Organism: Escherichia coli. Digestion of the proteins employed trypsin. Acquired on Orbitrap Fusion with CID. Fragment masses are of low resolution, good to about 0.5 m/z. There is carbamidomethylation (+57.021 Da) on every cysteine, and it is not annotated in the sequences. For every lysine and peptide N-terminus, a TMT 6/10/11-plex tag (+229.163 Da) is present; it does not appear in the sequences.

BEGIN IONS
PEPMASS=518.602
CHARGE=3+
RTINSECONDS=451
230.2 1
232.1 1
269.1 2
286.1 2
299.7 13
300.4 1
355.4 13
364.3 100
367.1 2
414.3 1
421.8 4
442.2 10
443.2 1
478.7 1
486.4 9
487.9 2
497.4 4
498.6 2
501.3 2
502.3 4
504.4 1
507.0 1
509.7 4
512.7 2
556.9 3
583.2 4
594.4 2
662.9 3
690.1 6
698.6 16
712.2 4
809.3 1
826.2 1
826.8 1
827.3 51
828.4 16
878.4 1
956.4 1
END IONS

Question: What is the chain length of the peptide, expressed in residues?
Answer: Number of residues: 11.

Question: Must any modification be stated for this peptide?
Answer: Nope.

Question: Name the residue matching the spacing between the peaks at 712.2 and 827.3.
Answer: The gap equals 115.1 and corresponds to aspartate (D), which has a residue mass of 115.0.

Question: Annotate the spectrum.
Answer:
ion	m/z
y5^2	299.7
y6-H2O^2	355.4
y6^2	364.3
y7^2	421.8
y4	442.2
y4 13C	443.2
y8^2	486.4
precursor-H2O^3	512.7
b7^2	556.9
b3	583.2
y10^2	594.4
b10^2	690.1
b4	712.2
b5	827.3
b5 13C	828.4

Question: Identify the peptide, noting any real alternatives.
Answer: HSEEDERPIGR
ID confidence: 99%

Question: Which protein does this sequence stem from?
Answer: DNA-directed RNA polymerase subunit alpha (rpoA, P0A7Z6), residues 160 to 170.

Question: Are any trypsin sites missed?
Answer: No missed cleavages.